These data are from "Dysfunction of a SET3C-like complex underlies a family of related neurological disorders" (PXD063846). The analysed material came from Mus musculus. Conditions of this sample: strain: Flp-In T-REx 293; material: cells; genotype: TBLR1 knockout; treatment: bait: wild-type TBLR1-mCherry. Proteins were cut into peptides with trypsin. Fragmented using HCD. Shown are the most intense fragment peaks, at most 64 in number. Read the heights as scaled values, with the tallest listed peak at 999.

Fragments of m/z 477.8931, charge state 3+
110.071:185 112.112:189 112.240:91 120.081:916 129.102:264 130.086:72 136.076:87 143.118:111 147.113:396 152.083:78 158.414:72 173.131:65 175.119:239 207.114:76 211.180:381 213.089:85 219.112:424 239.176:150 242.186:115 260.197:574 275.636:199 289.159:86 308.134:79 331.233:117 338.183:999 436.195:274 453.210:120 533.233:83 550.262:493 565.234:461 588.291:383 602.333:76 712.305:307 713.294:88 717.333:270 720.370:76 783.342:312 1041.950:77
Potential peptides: {"(ac)-HQQEFAVPDYR": "85%"}
Mods: acetylation on the N-terminus
Calculated monoisotopic mass: 1430.6579 Da
Matched intensity: 60%
Backbone bonds with an ion: 9 of 10
Taxon: Mus musculus
Residues the ladder does not order: H1-Q2
Peak annotations:
110.071 185 imm. H
112.112 189 unknown
112.240 91 unknown
120.081 916 imm. F
129.102 264 unknown
130.086 72 unknown
136.076 87 imm. Y
143.118 111 unknown
147.113 396 unknown
152.083 78 a(1)
158.414 72 unknown
173.131 65 unknown
175.119 239 y(1)
207.114 76 unknown
211.180 381 unknown
213.089 85 internal-PD
219.112 424 internal-FA
239.176 150 unknown
242.186 115 unknown
260.197 574 unknown
275.636 199 y(4) 2+
289.159 86 unknown
308.134 79 b(2)
331.233 117 unknown
338.183 999 y(2)
436.195 274 b(3)
453.210 120 y(3)
533.233 83 y(4)-NH3
550.262 493 y(4)
565.234 461 b(4)
588.291 383 unknown
602.333 76 unknown
712.305 307 b(5)
713.294 88 unknown
717.333 270 unknown
720.370 76 y(6)
783.342 312 b(6)
1041.950 77 unknown